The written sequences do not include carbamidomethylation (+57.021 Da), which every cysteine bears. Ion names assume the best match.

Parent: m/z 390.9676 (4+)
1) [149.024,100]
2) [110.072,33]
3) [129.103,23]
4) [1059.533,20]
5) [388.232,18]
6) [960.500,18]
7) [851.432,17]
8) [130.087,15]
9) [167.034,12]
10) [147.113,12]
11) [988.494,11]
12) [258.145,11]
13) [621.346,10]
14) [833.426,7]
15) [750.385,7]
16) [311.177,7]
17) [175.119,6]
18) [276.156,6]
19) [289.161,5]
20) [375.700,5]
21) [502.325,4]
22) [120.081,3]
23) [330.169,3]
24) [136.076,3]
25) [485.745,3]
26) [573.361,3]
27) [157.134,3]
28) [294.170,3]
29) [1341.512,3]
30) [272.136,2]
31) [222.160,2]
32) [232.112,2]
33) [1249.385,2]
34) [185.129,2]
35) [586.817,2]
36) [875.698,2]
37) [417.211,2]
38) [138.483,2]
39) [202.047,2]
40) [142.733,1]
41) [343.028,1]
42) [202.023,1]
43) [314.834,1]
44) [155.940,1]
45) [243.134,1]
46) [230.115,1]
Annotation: {"147.11": "y1 +K", "276.16": "y2 +E", "502.33": "y4 +LL", "573.36": "y5 +A", "294.17": "b2 +HR", "621.35": "b5 +VLD", "311.18": "b5^2", "750.39": "b6 +E", "375.70": "b6^2", "851.43": "b7 +T", "988.49": "b8 +H", "330.17": "b8^3", "1059.53": "b9 +A", "586.82": "b10^2 +L", "129.10": "y1-H2O", "130.09": "y1-NH3", "258.15": "y2-H2O", "833.43": "b7-H2O", "417.21": "b7-H2O^2", "485.75": "b8-H2O^2", "960.50": "a8", "157.13": "internal-AL-CO", "185.13": "internal-AL", "243.13": "internal-LE", "110.07": "imm. H"}
Candidate peptides:
#1 HRVLDETHALLEK | almost certain, 99%
Modifications: none
Molecular formula: C68H113N21O21
Calculated monoisotopic mass: 1559.8420 Da
Precursor error: -0.4 ppm
Matched intensity: 57%
Neutral mass: 1559.841 Da

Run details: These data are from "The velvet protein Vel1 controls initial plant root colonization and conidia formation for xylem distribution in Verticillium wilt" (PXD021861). The sample comes from Verticillium dahliae JR2. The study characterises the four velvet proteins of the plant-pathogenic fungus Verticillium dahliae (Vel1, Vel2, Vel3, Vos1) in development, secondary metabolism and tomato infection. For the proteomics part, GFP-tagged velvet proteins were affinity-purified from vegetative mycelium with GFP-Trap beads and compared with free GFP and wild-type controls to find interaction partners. Sample conditions: strain: JR2; material: mycelium; medium: potato dextrose medium; time: 72 h growth; extract: GFP-Trap affinity pull-down. The digest was prepared with trypsin. Spectra from Q Exactive HF. Fragment m/z values are singly charged equivalents where a charge could be assigned, and as recorded otherwise.